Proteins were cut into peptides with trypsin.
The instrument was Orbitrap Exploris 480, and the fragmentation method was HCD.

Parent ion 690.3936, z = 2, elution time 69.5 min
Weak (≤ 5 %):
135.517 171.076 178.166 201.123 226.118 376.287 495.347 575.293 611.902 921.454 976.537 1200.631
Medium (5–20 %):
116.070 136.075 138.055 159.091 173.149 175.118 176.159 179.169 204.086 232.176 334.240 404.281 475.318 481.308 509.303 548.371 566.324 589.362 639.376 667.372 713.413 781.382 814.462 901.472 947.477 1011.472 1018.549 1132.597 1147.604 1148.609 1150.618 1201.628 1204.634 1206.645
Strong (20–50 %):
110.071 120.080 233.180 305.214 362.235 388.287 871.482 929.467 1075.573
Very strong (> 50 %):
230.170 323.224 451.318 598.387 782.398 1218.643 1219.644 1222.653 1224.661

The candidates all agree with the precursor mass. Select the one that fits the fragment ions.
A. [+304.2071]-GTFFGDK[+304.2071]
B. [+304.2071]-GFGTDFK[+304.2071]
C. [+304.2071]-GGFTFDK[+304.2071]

Pick B, [+304.2071]-GFGTDFK[+304.2071]. Per candidate, the matched b and y ions number 4 for A, 12 for B and 8 for C.

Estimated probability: 99%
Identified fragments:
120.080	F immonium
305.214	cleaved tag
334.240	a1
362.235	b1
451.318	y1
481.308	a2
509.303	b2
566.324	b3
598.387	y2
639.376	a4
667.372	b4
713.413	y3
782.398	b5
814.462	y4
871.482	y5
901.472	a6
929.467	b6
1018.549	y6